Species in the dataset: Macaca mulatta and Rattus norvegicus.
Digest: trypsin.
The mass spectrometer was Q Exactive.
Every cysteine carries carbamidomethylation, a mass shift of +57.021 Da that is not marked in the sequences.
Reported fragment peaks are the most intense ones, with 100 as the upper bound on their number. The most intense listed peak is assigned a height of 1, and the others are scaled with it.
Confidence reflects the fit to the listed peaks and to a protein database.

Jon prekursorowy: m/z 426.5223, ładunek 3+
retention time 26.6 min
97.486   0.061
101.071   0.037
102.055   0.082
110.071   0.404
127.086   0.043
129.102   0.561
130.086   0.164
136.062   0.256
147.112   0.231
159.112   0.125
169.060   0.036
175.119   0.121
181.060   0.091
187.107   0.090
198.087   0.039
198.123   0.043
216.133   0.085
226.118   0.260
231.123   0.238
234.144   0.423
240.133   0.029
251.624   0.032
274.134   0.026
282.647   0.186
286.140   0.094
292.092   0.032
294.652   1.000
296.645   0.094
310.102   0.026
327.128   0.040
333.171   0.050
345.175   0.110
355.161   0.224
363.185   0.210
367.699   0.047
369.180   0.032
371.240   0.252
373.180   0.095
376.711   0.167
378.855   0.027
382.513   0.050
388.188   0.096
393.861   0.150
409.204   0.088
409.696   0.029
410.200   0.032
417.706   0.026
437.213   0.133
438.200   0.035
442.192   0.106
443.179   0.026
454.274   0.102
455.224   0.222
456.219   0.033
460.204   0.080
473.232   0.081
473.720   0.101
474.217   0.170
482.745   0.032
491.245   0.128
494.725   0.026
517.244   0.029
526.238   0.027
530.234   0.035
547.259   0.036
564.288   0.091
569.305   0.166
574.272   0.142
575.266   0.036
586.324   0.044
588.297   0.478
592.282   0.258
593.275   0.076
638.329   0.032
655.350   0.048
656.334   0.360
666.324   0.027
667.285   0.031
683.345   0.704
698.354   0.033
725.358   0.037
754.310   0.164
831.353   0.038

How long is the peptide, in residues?
The peptide has 10 residues.

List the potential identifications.
S[+79.9663]QEKHPQESK
Probability correct: 99%
Also possible: none in contention

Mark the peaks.
mz,ion
294.652,y5++
129.102,y1-H2O
588.297,y5
234.144,y2
110.071,immonium H
226.118,PQ internal
592.282,b5-H3PO4
147.112,y1
355.161,PQE internal
455.224,b4-H3PO4
363.185,y3
474.217,y4-NH3
130.086,y1-NH3
393.861,p-H3PO4+++
491.245,y4
345.175,y3-H2O
442.192,PQES internal
473.720,b8-H3PO4++
296.645,b5-H3PO4++
286.140,y5-NH3++
409.204,b7-H3PO4++
216.133,y2-H2O
102.055,immonium E
473.232,y4-H2O
198.123,PQ-CO internal
327.128,b3-H3PO4
198.087,b2-H3PO4
725.358,y6
101.071,immonium Q
482.745,y8-H2O++

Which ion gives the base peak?
m/z 294.652 is y5++: the last 5 residues (PQESK), charge 2+.